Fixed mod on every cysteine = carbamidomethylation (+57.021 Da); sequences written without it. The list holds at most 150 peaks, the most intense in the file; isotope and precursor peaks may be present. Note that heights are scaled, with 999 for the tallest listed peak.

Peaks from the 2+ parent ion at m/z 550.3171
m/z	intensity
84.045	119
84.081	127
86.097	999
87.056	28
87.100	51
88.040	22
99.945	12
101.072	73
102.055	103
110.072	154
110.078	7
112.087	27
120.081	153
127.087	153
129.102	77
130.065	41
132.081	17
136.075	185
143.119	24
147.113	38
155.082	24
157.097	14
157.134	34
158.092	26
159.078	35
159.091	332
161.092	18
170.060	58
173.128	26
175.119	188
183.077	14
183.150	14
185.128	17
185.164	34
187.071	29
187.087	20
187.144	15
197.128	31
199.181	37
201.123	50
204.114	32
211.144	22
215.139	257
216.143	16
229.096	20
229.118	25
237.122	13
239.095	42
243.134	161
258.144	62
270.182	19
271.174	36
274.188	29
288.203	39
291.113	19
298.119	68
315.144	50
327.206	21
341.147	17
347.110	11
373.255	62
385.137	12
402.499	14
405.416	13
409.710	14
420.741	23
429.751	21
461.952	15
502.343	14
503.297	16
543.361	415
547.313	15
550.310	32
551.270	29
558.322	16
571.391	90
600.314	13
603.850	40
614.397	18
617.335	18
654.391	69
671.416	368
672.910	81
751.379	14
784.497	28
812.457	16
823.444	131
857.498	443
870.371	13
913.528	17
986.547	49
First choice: LEWQGLVVR
Chance of being right: 99%
Modifications: none | Formula: C51H82N14O13 | Intensity explained: 60% | Backbone bonds with an ion: 7 of 8 | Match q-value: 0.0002 | Neutral mass: 1098.620 Da | Order not shown by the fragments: G5-L6
Fragment assignments: 175.119 = y1, 274.188 = y2, 373.255 = y3, 543.361 = y5, 671.416 = y6, 857.498 = y7, 986.547 = y8, 243.134 = b2, 158.092 = y1-17, 654.391 = y6-17, 420.741 = y7-17^2, 215.139 = a2, 270.182 = int(GLV), 315.144 = int(WQ), 84.045 = E-18 immonium, 86.097 = L/I immonium, 101.072 = Q immonium, 102.055 = E immonium, 112.087 = R-17 immonium, 159.091 = W immonium, 87.100 = L/I immonium isotope, 216.143 = a2 isotope

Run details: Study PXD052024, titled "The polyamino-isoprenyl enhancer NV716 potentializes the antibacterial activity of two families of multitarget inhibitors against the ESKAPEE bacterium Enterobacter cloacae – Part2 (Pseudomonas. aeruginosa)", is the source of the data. Taxon: Pseudomonas aeruginosa BWHPSA046. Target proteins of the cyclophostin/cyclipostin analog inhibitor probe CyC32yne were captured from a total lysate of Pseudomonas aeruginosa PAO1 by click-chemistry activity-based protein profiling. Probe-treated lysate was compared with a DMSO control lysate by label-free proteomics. The digest was prepared with trypsin. The mass spectrometer was Q Exactive Plus. Fragments with a clear isotope pattern were recalculated as singly charged ions.